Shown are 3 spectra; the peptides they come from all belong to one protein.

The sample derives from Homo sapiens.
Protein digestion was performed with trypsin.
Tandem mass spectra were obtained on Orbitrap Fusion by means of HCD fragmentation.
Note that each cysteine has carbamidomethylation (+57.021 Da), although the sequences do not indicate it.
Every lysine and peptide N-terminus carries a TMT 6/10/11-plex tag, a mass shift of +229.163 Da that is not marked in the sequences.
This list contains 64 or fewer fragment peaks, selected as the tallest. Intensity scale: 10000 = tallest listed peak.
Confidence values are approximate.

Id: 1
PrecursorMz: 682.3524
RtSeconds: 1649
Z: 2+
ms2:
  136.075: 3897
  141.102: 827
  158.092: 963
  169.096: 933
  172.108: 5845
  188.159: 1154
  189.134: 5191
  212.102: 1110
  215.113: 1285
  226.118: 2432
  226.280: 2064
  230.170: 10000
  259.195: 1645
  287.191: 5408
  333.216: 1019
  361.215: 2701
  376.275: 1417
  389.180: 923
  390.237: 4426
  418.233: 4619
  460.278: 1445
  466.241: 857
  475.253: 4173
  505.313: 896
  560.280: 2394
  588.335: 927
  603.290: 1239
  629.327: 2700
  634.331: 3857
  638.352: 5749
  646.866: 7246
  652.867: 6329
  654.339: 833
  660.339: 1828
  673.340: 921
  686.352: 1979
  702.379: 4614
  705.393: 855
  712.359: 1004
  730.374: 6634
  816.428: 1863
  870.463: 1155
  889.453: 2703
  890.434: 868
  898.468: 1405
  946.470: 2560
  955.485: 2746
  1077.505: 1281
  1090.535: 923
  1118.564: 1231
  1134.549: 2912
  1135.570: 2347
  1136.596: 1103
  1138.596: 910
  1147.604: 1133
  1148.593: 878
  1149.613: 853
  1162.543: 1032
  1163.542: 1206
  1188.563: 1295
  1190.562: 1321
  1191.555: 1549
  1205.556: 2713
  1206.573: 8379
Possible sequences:
1) GMGPGTPAGYGR(+14.02) - 90%
Explained peaks: immonium Y = 136.075, y1-NH3 = 172.108, y1 = 189.134, GPG internal = 212.102, PAG internal = 226.118, intact tag = 230.170, a1 = 259.195, b1 = 287.191, PAGY internal = 389.180, a2 = 390.237, b2 = 418.233, y4 = 466.241, b3 = 475.253, b5 = 629.327, y6 = 634.331, parent-H2O^2 = 673.340, a6 = 702.379, b6-H2O = 712.359, b6 = 730.374, y9 = 889.453, b8 = 898.468, y10 = 946.470, b9 = 955.485, y11 = 1077.505

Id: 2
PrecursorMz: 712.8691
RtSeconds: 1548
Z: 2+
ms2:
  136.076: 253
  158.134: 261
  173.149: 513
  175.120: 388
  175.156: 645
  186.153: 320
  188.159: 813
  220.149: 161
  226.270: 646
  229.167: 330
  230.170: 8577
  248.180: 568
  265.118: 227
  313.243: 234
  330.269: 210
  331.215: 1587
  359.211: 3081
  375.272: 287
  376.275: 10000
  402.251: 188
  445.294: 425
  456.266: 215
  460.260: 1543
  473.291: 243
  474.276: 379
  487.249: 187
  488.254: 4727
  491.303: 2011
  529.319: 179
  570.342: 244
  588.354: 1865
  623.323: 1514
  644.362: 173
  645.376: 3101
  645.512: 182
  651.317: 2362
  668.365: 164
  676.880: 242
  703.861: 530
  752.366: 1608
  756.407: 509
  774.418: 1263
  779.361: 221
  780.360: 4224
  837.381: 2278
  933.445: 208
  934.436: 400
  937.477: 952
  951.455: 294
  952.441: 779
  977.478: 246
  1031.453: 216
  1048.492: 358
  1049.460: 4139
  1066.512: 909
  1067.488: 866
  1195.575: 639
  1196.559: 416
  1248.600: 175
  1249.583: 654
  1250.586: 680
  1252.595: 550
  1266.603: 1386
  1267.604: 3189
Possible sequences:
1) EEYEGPN(+0.98)K - 99%
Explained peaks: immonium Y = 136.076, intact tag = 230.170, a1 = 331.215, b1 = 359.211, y1 = 376.275, a2 = 460.260, y2-H2O = 473.291, y2-NH3 = 474.276, b2 = 488.254, y2 = 491.303, y3-H2O = 570.342, y3 = 588.354, a3 = 623.323, y4 = 645.376, b3 = 651.317, parent-H2O^2 = 703.861, a4 = 752.366, y5-H2O = 756.407, y5 = 774.418, b4 = 780.360, b5 = 837.381, b6 = 934.436, y6 = 937.477, b7-H2O = 1031.453, b7 = 1049.460

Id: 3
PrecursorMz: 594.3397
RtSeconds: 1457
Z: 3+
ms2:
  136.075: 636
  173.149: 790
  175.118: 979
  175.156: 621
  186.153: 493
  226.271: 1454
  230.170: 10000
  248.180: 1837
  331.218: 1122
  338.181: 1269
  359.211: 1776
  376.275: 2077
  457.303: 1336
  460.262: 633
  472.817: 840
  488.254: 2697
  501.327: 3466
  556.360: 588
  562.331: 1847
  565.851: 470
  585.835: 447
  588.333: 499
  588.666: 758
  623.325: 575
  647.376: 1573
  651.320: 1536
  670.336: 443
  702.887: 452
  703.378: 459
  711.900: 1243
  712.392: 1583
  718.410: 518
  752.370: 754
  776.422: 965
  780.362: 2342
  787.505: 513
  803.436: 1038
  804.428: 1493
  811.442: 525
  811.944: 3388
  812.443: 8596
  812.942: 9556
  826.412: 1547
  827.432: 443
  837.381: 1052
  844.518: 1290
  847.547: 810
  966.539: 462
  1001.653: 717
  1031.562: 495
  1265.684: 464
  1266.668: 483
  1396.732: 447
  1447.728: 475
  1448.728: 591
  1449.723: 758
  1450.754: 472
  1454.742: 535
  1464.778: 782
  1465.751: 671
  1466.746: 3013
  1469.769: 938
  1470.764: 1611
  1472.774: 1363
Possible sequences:
1) EEYEGPNKK - 99%
Explained peaks: immonium Y = 136.075, intact tag = 230.170, a1 = 331.218, b1 = 359.211, y1 = 376.275, a2 = 460.262, y4^2 = 472.817, b2 = 488.254, y5^2 = 501.327, y6^2 = 565.851, parent-H2O^3 = 588.333, parent-NH3^3 = 588.666, a3 = 623.325, y7^2 = 647.376, b3 = 651.320, y8-H2O^2 = 702.887, b8^2 = 703.378, y8^2 = 711.900, a4 = 752.370, b4 = 780.362, b5 = 837.381, y5 = 1001.653

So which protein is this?
Splicing factor, proline- and glutamine-rich (SFPQ, P23246).

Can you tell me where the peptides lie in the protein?
GMGPGTPAGYGR (682-693), EEYEGPNK (696-703), EEYEGPNKK (696-704).

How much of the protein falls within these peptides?
21 of 707 amino acid residues (3%).